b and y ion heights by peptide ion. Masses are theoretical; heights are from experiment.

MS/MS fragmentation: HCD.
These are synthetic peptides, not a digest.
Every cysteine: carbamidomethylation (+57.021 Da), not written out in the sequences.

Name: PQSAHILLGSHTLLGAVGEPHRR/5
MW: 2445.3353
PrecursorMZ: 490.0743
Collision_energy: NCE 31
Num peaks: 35
175.119 106 y1
226.119 226 b2
261.127 254 b5^2
283.169 151 y4^2
313.151 33 b3
317.669 144 b6^2
374.211 79 b7^2
376.202 30 y6^2
381.209 88 b11^3
384.188 82 b4
414.891 169 b12^3
425.736 39 y7^2
452.586 38 b13^3
459.264 33 b9^2
461.254 61 y8^2
481.604 55 y13^3
489.765 999 y9^2
509.288 34 b15^3
510.615 35 y14^3
521.247 378 b5
529.622 119 y15^3
546.307 554 y10^2
565.332 49 y4
567.317 235 y16^3
571.309 32 b11^2
602.849 308 y11^2
605.011 155 y17^3
621.833 29 b12^2
634.331 72 b6
653.373 229 y12^2
721.902 43 y13^2
765.418 56 y14^2
793.929 93 y15^2
850.464 51 y7
850.471 51 y16^2

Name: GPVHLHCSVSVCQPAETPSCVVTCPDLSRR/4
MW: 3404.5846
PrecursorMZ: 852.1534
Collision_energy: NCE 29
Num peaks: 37
175.119 22 y1
266.172 10 y4^2
401.195 13 b7^2
444.711 37 b8^2
445.210 11 b12^3
494.245 51 b9^2
504.293 26 b5
516.254 17 y13^3
520.247 10 b14^3
531.336 50 y4
537.761 105 b10^2
587.295 73 b11^2
641.352 25 b6
648.980 89 y17^3
667.311 75 b12^2
731.340 111 b13^2
773.877 161 y13^2
801.373 25 b22^3
801.382 25 b7
815.385 14 b15^2
824.401 117 y14^2
879.906 27 b16^2
888.399 15 b24^3
888.414 15 b8
888.922 105 y15^2
924.441 107 y16^2
972.967 999 y17^2
987.483 83 b9
1036.996 64 y18^2
1074.515 37 b10
1117.012 120 y19^2
1166.546 28 y20^2
1173.583 70 b11
1201.556 16 b22^2
1210.062 30 y21^2
1333.614 15 b12
1461.673 51 b13

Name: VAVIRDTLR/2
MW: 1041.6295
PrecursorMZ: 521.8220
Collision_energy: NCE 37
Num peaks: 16
171.113 343 b2
175.119 999 y1
270.181 139 b3
288.203 41 y2
330.693 23 y5^2
387.235 26 y6^2
389.251 386 y3
436.769 48 y7^2
472.288 93 y8^2
504.278 137 y4
539.366 44 b5
654.393 290 b6
660.379 12 y5
755.441 92 b7
773.463 18 y6
868.525 92 b8

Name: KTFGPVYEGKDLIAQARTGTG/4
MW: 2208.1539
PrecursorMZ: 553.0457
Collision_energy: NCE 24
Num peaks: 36
177.087 43 y2
230.150 17 b2
266.150 34 b5^2
281.651 19 y6^2
315.684 23 b6^2
335.156 24 y4
345.680 138 y7^2
377.218 20 b3
381.199 217 y8^2
397.216 23 b7^2
434.240 128 b4
437.741 13 y9^2
461.737 34 b8^2
483.598 17 b13^3
491.257 165 y5
507.277 54 b14^3
531.293 73 b5
554.295 15 b10^2
562.294 589 y6
611.809 121 b11^2
625.676 77 b17^3
630.361 288 b6
644.354 149 y13^2
659.358 45 b18^3
668.351 999 b12^2
678.365 115 b19^3
690.353 457 y7
708.876 163 y14^2
712.048 159 b20^3
724.893 733 b13^2
760.411 245 b14^2
761.390 351 y8
790.407 190 y15^2
793.424 84 b7
824.441 33 b15^2
922.467 46 b8